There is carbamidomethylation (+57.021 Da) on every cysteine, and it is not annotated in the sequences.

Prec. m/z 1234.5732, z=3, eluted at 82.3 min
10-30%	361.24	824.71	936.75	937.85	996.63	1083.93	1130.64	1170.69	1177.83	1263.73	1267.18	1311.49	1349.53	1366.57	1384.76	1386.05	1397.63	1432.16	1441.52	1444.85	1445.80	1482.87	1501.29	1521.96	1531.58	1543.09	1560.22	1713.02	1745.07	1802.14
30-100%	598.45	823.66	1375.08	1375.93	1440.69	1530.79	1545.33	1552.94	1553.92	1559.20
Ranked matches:
1) TGDSGPAGPP[Oxidation]GPP[Oxidation]GPP[Oxidation]GPP[Oxidation]GPPSGGYDFSFLPQPPQEK - very weak
Fragment matches: b4 at 361.24; y5 at 598.45; y7 at 823.66; y7 iso1 at 824.71; y8 at 936.75; y9 at 1083.93; y10 at 1170.69; b14 at 1177.83; b30-18(2+) at 1375.08; b17 at 1444.85; b17 iso1 at 1445.80; b33(2+) at 1552.94; y31(2+) at 1559.20

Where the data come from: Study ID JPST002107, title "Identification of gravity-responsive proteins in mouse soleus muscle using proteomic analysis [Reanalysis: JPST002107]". The specimen is from Mus musculus. Experimental condition: strain: C57BL/6J; material: soleus muscle; treatment: hypergravity. Proteolysis was carried out with trypsin. Data acquired on LTQ Orbitrap Elite. Fragment tolerance: 0.5 m/z.